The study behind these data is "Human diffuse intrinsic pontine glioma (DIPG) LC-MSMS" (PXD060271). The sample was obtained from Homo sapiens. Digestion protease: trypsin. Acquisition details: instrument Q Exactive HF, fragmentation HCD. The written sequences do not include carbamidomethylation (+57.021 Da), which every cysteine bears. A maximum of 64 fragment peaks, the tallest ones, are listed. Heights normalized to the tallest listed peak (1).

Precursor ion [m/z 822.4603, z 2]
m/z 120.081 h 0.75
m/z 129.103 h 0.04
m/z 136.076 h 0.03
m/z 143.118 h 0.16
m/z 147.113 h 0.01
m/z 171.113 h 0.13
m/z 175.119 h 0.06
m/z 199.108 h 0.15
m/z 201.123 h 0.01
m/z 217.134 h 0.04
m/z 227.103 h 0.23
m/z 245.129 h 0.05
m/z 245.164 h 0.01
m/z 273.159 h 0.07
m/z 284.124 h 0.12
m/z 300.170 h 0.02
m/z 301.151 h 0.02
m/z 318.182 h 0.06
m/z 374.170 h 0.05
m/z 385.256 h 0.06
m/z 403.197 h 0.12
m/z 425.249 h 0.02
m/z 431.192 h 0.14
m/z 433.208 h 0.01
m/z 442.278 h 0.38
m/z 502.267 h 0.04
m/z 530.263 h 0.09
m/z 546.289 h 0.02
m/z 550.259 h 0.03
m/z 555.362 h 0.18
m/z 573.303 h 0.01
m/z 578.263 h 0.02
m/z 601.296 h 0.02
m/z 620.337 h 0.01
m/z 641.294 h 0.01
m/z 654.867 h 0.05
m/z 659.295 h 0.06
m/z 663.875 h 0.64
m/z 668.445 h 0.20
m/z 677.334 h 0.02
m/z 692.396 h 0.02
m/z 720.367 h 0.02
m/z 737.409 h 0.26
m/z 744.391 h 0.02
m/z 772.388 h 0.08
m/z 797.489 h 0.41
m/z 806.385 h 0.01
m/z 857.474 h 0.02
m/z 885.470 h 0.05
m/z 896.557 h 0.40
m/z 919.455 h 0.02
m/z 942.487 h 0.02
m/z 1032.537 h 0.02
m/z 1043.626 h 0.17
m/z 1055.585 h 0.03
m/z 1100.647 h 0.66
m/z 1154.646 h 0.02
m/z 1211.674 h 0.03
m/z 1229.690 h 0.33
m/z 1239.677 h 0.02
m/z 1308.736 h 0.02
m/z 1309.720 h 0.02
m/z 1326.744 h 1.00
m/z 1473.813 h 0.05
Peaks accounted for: 175.119 -> y1, 385.256 -> y3, 442.278 -> y4, 555.362 -> y5, 668.445 -> y6, 797.489 -> y7, 896.557 -> y8, 1043.626 -> y9, 1100.647 -> y10, 1229.690 -> y11, 1326.744 -> y12, 663.875 -> y12(2+), 1473.813 -> y13, 737.409 -> y13(2+), 171.113 -> b2, 318.182 -> b3, 601.296 -> b6, 425.249 -> y4-NH3, 1211.674 -> y11-H2O, 1308.736 -> y12-H2O, 1309.720 -> y12-NH3, 654.867 -> y12-H2O(2+), 300.170 -> b3-H2O, 143.118 -> a2, 573.303 -> a6, 199.108 -> internal PE-CO, 217.134 -> internal FP-CO, 227.103 -> internal PE, 245.129 -> internal FP, 284.124 -> internal PEG, 374.170 -> internal FPE, 431.192 -> internal FPEG, 433.208 -> internal EGFV, 530.263 -> internal PEGFV, 120.081 -> F immonium
Likeliest peptide: GIFPEGFVELLGPLR
How sure: high, 99%
Monoisotopic mass: 1642.9083 Da
Bond coverage: 12 of 14
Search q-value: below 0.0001
Species: Homo sapiens